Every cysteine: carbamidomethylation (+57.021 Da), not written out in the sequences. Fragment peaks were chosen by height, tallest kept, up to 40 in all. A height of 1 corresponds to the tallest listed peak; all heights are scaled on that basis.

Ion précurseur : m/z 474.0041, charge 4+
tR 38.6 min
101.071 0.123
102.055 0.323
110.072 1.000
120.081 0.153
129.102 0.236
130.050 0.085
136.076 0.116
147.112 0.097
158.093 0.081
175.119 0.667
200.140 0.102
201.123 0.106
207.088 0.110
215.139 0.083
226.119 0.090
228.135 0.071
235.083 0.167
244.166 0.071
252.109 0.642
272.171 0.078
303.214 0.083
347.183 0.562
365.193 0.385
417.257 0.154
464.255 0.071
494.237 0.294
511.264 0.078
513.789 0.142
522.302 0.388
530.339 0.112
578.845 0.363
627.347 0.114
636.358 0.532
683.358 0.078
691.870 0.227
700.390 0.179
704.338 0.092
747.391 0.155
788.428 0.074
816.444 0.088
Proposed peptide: HNLEQDLVREELNKR, 0.99
PTMs: none
Precursor mass error: +0.5 ppm
Cleavages seen: 11 of 14
Residues the ladder does not order: H1-N2, V8-R9
Peak identities: 101.071 is Q immonium, 102.055 is E immonium, 110.072 is H immonium, 158.093 is y(1)-NH3, 175.119 is y(1), 200.140 is int. NL-CO, 228.135 is int. NL, 235.083 is b(2)-NH3, 252.109 is b(2), 303.214 is y(2), 347.183 is b(3)-H2O, 365.193 is b(3), 417.257 is y(3), 464.255 is y(7)-NH3(2+), 494.237 is b(4), 513.789 is y(8)-NH3(2+), 522.302 is y(8)(2+), 530.339 is y(4), 578.845 is y(9)(2+), 627.347 is y(10)-H2O(2+), 636.358 is y(10)(2+), 691.870 is y(11)-NH3(2+), 700.390 is y(11)(2+), 788.428 is y(6)

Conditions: In terms of species, the sample is from Homo sapiens. Digest: trypsin. Peptide fragmentation: HCD.